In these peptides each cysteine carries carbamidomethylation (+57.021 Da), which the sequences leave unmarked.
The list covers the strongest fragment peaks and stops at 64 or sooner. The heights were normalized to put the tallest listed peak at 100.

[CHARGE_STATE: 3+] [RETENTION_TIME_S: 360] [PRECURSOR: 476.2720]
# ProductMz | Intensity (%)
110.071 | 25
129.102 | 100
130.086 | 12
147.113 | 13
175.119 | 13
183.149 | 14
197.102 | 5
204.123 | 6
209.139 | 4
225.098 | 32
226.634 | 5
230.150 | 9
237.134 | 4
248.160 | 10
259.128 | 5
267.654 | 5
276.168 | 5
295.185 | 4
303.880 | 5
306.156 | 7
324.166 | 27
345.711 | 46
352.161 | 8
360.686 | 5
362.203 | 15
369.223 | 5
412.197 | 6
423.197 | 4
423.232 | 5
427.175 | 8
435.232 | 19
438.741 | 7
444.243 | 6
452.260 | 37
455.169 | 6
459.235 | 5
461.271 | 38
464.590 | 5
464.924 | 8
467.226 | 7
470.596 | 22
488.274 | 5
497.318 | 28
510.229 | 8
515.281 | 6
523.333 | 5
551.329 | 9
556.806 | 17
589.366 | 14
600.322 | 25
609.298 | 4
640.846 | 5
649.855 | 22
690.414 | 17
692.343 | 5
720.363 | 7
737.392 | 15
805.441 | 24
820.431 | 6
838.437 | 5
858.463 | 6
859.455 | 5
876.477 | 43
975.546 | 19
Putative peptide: KVSHVADTKVNTK
Reliability: 99%
Other candidates: nothing close
PTMs: none
Theoretical neutral mass: 1425.7940 Da
Mass error: +0.1 ppm
Share of listed intensity explained: 83%
Backbone bonds with an ion: 12 of 12
Protein: Melanoma-associated antigen D2 (MAGED2, Q9UNF1)
Order not shown by the fragments: none
Ion assignments:
m/z 110.071: Imm-H
m/z 129.102: y1-H2O
m/z 130.086: y1-NH3
m/z 147.113: y1
m/z 197.102: SH-CO internal
m/z 209.139: HV-CO internal
m/z 225.098: SH internal
m/z 226.634: b4^2
m/z 230.150: y2-H2O
m/z 237.134: HV internal
m/z 248.160: y2
m/z 267.654: b5-NH3^2
m/z 276.168: b5^2
m/z 295.185: y5^2
m/z 306.156: VSH-H2O internal
m/z 324.166: VSH internal
m/z 345.711: y6^2
m/z 360.686: b7-NH3^2
m/z 362.203: y3
m/z 423.197: HVAD internal
m/z 423.232: VSHV internal
m/z 435.232: b4-NH3
m/z 438.741: y8^2
m/z 444.243: y4-NH3
m/z 452.260: b4
m/z 461.271: y4
m/z 470.596: p-NH3^3
m/z 488.274: y9^2
m/z 523.333: a5
m/z 551.329: b5
m/z 556.806: y10^2
m/z 589.366: y5
m/z 600.322: y11^2
m/z 640.846: b12^2
m/z 649.855: y12^2
m/z 690.414: y6
m/z 720.363: b7-NH3
m/z 737.392: b7
m/z 805.441: y7
m/z 820.431: b8-H2O
m/z 838.437: b8
m/z 858.463: y8-H2O
m/z 859.455: y8-NH3
m/z 876.477: y8
m/z 975.546: y9

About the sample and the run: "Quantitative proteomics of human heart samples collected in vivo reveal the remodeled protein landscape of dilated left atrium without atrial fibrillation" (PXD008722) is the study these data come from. Derived from Homo sapiens. Recorded for this sample: material: right atrium biopsy; clinical group: mitral valve regurgitation; fraction: 9. The sample was digested using trypsin. Spectra were recorded on Q Exactive using HCD fragmentation.